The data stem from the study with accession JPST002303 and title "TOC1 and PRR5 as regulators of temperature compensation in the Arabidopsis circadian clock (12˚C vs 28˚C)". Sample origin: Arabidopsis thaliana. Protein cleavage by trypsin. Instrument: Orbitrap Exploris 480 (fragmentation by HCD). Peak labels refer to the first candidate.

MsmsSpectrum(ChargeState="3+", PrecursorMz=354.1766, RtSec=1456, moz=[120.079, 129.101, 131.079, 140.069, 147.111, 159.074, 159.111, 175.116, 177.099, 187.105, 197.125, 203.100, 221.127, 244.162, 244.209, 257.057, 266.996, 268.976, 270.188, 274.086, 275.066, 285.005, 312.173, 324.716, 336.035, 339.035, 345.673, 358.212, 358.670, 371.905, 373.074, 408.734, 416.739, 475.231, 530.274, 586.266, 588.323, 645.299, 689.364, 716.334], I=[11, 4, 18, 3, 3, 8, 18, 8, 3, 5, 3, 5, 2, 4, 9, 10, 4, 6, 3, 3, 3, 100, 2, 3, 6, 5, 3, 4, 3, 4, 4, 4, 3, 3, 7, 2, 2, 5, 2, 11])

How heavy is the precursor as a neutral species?
(m/z − 1.00728) × 3 = 1059.508 Da.

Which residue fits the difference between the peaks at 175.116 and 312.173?
The peaks are 137.057 apart, matching histidine (H) with residue mass 137.059.

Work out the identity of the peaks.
{"175.116": "y(1) +R", "312.173": "y(2) +H", "530.274": "y(4) +AF", "645.299": "y(5) +D", "716.334": "y(6) +A", "358.670": "y(6)^2", "159.074": "b(2) +SA", "131.079": "a(2)", "120.079": "Imm-F"}

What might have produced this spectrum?
SASVADAFHR
Confidence: 99%
Runners-up: none found

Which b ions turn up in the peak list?
b2.

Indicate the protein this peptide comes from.
Protein OBERON 4 (OBE4, Q84TI3), residues 1024 to 1033 (other genes whose proteins hold it: 4).

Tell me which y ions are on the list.
y1, y2, y4, y5 and y6.

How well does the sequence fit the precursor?
We calculate m/z 354.1772, so the error is -1.7 ppm.